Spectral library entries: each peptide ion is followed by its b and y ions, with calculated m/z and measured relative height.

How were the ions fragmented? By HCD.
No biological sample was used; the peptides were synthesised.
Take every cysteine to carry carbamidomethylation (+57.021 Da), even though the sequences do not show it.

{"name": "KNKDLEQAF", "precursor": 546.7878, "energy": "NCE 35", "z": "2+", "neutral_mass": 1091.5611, "mz_array": [964.4734,927.4894,856.4523,728.3937,599.3511,494.2245,486.2671,464.2484,428.7298,371.2401,364.7005,243.1452,237.1234,166.0863], "intensity_array": [94,4,4,9,4,2,4,13,9,2,4,4,26,100], "annotation": ["y8","b8","b7","b6","b5","y4","b4","b8²⁺","b7²⁺","b3","b6²⁺","b2","y2","y1"]}

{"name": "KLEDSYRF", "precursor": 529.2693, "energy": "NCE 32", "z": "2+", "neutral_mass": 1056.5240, "mz_array": [929.4363,816.3522,736.3512,687.3097,573.2878,572.2827,486.2558,485.2507,446.7298,371.2289,322.1874,242.1863,166.0863], "intensity_array": [87,100,1,28,8,33,4,3,4,2,2,6,4], "annotation": ["y7","y6","b6","y5","b5","y4","b4","y3","b7²⁺","b3","y2","b2","y1"]}

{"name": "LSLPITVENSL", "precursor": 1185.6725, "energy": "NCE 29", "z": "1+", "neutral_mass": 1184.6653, "mz_array": [1054.5779,985.5565,967.5459,872.4724,853.5029,724.4603,662.3356,625.3920,561.2878,524.3442,462.2195,411.2602,333.1768,219.1339,201.1234], "intensity_array": [19,22,13,100,8,11,26,15,10,27,13,50,8,5,15], "annotation": ["b10","y9","b9","y8","b8","b7","y6","b6","y5","b5","y4","b4","y3","y2","b2"]}

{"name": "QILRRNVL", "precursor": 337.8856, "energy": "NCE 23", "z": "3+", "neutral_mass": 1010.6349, "mz_array": [501.3144,442.2954,440.7774,391.2432,385.7534,334.2217,329.2114,231.1703,132.1019], "intensity_array": [5,57,17,5,100,2,36,5,33], "annotation": ["y4","y7²⁺","b7²⁺","b6²⁺","y6²⁺","b5²⁺","y5²⁺","y2","y1"]}

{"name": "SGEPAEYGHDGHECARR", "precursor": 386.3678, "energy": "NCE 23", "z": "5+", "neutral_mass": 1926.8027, "mz_array": [779.3342,743.8157,679.2944,597.7627,571.2358,569.2520,552.2428,519.8919,500.7225,496.2129,453.1987,443.2090,442.1932,398.8442,379.8371,371.1561,346.1689,334.1508,295.8084,281.6476,274.1034,175.1190,145.0608], "intensity_array": [6,6,16,33,6,12,24,41,46,23,100,45,20,69,39,24,5,3,7,6,21,11,21], "annotation": ["y13²⁺","y12²⁺","y11²⁺","y10²⁺","b6","y9²⁺","y14³⁺","y13³⁺","y8²⁺","y12³⁺","y11³⁺","y7²⁺","b5","y10³⁺","y9³⁺","b4","y5²⁺","y8³⁺","y7³⁺","y4²⁺","b3","y1","b2"]}

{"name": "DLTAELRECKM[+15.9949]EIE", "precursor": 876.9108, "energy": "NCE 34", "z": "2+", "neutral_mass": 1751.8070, "mz_array": [1223.5759,1216.5990,1110.4918,1088.5040,928.4734,819.3973,803.3842,799.4308,762.8553,746.8422,712.3314,682.3209,676.8129,665.3174,643.3297,612.2916,608.8032,537.2225,530.2457,401.2031,330.1660,261.1445,229.1183,148.0604], "intensity_array": [5,45,5,18,16,7,18,20,14,61,5,20,2,5,14,5,5,9,20,14,59,30,100,25], "annotation": ["y9","b10","y8","b9","b8","y13²⁺","b13²⁺","b7","y12²⁺","b12²⁺","y11²⁺","b11²⁺","y10²⁺","y5","b6","y9²⁺","b10²⁺","y4","b5","b4","b3","y2","b2","y1"]}

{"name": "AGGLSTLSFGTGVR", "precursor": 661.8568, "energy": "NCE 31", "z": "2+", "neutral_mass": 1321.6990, "mz_array": [1194.6477,1137.6262,1024.5422,937.5101,836.4625,723.3784,636.3464,626.3383,600.3351,489.2780,487.2511,432.2565,386.2034,331.2088,299.1714,274.1874,186.0873,175.1190,129.0659], "intensity_array": [2,2,94,55,53,100,32,2,2,26,3,5,8,7,16,2,28,14,5], "annotation": ["y12","y11","y10","y9","y8","y7","y6","y13²⁺","b7","y5","b6","y4","b5","y3","b4","y2","b3","y1","b2"]}

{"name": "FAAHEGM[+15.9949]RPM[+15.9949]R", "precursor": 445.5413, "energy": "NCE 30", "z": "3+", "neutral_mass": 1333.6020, "mz_array": [594.2740,558.7555,556.2514,523.2369,454.7075,427.2088,419.2071,390.1862,290.1499,219.1128,175.1190], "intensity_array": [55,100,5,50,40,8,12,20,10,88,15], "annotation": ["y10²⁺","y9²⁺","b5","y8²⁺","y7²⁺","b4","y3","y6²⁺","b3","b2","y1"]}